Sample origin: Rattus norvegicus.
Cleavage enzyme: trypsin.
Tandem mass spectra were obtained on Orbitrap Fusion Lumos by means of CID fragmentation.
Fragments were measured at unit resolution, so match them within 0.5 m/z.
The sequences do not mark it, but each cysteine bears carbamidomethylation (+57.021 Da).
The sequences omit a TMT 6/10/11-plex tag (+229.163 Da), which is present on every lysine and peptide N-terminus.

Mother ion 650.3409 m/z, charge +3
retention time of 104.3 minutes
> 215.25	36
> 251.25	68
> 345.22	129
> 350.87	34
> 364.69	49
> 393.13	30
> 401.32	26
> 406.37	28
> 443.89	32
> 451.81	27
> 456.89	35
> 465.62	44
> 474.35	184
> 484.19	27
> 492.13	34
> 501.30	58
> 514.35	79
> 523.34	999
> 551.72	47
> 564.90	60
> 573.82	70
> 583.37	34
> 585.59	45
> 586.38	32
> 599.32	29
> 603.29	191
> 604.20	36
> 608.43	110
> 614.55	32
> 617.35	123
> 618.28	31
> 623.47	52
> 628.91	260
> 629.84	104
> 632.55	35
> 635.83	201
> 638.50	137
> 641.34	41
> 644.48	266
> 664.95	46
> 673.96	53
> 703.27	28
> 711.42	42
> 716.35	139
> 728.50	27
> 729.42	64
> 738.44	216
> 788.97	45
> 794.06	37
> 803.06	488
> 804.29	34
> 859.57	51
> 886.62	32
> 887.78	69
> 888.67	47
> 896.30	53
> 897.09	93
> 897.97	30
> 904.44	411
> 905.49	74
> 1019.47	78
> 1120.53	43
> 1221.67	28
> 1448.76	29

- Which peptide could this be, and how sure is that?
  RDVQTTDTSIEELGR - firm, 99%

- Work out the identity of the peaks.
  b(2)^2 = 251.25, y(3) = 345.22, b(4)^2 = 364.69, y(4) = 474.35, b(2) = 501.30, b(7)^2 = 523.34, b(8)^2 = 573.82, b(3)-NH3 = 583.37, y(5) = 603.29, y(5) 13C = 604.20, b(9)-H2O^2 = 608.43, b(9)^2 = 617.35, p-H2O^3 = 644.48, b(10)^2 = 673.96, b(4)-NH3 = 711.42, y(6) = 716.35, b(4) = 728.50, b(11)^2 = 738.44, b(12)^2 = 803.06, b(13)^2 = 859.57, y(8) = 904.44, y(8) 13C = 905.49, y(9) = 1019.47, y(10) = 1120.53, y(11) = 1221.67, y(13) = 1448.76

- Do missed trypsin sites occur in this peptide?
  n = 1; after R1.

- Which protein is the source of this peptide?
  Stomatin-like protein 2, mitochondrial (Stoml2, Q4FZT0), residues 335 to 349.

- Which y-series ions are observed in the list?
  y3, y4, y5, y6, y8, y9, y10, y11 and y13.

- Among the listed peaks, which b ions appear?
  b2, b4, b7, b8, b9, b10, b11, b12 and b13.